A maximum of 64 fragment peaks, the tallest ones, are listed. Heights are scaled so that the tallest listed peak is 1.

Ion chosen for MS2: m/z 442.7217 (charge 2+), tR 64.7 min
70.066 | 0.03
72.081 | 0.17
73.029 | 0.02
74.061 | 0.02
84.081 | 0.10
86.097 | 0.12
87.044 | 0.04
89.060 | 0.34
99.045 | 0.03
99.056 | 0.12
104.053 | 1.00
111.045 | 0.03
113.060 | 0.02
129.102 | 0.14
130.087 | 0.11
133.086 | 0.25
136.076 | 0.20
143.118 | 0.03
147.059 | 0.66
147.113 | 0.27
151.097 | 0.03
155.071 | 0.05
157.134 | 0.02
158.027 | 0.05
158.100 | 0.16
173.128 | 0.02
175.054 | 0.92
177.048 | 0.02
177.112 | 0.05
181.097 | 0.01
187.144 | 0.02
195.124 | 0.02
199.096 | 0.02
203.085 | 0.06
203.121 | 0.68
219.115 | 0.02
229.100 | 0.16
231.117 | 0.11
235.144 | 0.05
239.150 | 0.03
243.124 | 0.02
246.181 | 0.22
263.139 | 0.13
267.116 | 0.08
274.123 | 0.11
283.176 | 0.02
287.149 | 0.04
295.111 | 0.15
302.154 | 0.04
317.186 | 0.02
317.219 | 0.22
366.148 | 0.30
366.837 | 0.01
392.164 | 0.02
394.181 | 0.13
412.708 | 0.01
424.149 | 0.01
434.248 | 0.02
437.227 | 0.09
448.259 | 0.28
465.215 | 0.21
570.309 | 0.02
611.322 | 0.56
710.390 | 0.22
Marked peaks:
| m/z | ion |
|---|---|
| 147.113 | y1 |
| 246.181 | y2 |
| 317.219 | y3 |
| 448.259 | y4 |
| 611.322 | y5 |
| 710.390 | y6 |
| 175.054 | b1 |
| 274.123 | b2 |
| 129.102 | y1-H2O |
| 130.087 | y1-NH3 |
| 147.059 | a1 |
| 203.085 | internal MA |
| 235.144 | internal VY-CO |
| 263.139 | internal VY |
| 267.116 | internal YM-CO |
| 295.111 | internal YM |
| 302.154 | internal MAV |
| 366.148 | internal YMA |
| 394.181 | internal VYM |
| 465.215 | internal VYMA |
| 72.081 | Imm-V |
| 84.081 | Imm-K-NH3 |
| 104.053 | Imm-M |
| 136.076 | Imm-Y |
Rank 1: [+43.0058]-MVYMAVK
Est. probability: 0.99
Alternative assignments: none
Formula: C39H65N9O10S2
Monoisotopic mass: 883.4296 Da
Share of listed intensity explained: 69%
Protein: Zinc finger protein 711 (ZNF711, Q9Y462)
Location: 290-296
Organism: Homo sapiens
Observed mass: 883.429 Da
Residues the ladder does not order: none

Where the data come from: Origin (species): Homo sapiens. Sample details: strain: U2OS; treatment: hydroxyurea; time: 2 h; extract: His10-SUMO-2 conjugate purification (denaturing). Digested with trypsin. For these spectra the fragmentation method was HCD.